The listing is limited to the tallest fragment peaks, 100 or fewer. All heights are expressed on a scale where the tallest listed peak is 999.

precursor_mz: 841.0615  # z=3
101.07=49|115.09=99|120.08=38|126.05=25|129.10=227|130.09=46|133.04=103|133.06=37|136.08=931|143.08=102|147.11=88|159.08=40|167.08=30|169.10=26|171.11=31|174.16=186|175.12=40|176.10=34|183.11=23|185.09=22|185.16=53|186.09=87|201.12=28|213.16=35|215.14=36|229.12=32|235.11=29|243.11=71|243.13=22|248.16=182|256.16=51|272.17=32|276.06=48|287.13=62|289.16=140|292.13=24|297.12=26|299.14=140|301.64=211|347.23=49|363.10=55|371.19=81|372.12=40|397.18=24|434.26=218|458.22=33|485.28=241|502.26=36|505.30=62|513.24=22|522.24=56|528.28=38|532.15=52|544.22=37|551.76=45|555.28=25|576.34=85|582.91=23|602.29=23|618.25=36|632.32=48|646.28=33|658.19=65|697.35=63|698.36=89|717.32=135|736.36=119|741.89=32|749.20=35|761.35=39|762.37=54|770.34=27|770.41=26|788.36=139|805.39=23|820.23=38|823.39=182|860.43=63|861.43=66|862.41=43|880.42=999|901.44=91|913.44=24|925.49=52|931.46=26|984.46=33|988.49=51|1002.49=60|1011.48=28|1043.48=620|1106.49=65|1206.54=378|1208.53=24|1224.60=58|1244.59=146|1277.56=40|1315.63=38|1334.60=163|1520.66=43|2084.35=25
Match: AALDSC(cam)VALTGQGAYYGSC(cam)AASVTK
How sure: 99%
PTMs: carbamidomethylation on C6 and carbamidomethylation on C19 | Theoretical neutral mass: 2520.1625 Da | Precursor error: +0.1 ppm | Backbone bonds with an ion: 22 of 24 | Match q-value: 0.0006 | Measured neutral mass: 2520.163 Da | Termini: one end was not made by the enzyme | Order not shown by the fragments: G11-Q12
Assignments: Q immonium at 101.07, a2 at 115.09, y1-H2O at 129.10, y1-NH3 at 130.09, C(cam) immonium at 133.04, Y immonium at 136.08, b2 at 143.08, y1 at 147.11, int. TG at 159.08, int. VA at 171.11, int. VT-H2O at 183.11, int. GQ at 186.09, int. VT at 201.12, int. LT at 215.14, int. LD at 229.12, int. AY at 235.11, int. GQG at 243.11, y2 at 248.16, b3 at 256.16, int. TGQ at 287.13, int. GAY at 292.13, y3 at 347.23, int. DSC(cam) at 363.10, b4 at 371.19, y4 at 434.26, b5 at 458.22, y5 at 505.30, y10-H2O++ at 513.24, y10++ at 522.24, y6 at 576.34, b6 at 618.25, b7 at 717.32, y7 at 736.36, b8-H2O at 770.34, b8 at 788.36, y8-H2O at 805.39, y8 at 823.39, y9-H2O at 862.41, y9 at 880.42, b9 at 901.44, b10 at 1002.49, y10 at 1043.48, y11 at 1206.54, b13 at 1244.59, b14 at 1315.63, y13 at 1334.60

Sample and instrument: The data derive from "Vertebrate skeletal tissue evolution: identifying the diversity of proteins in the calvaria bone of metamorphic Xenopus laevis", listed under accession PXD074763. The specimen is from Xenopus laevis. Sample details: material: calvaria bone (frontoparietal); time: stage NF60 (metamorphic tadpole). Cleaved with trypsin. The instrument used was Q Exactive HF-X. Fragments with a clear isotope pattern were recalculated as singly charged ions.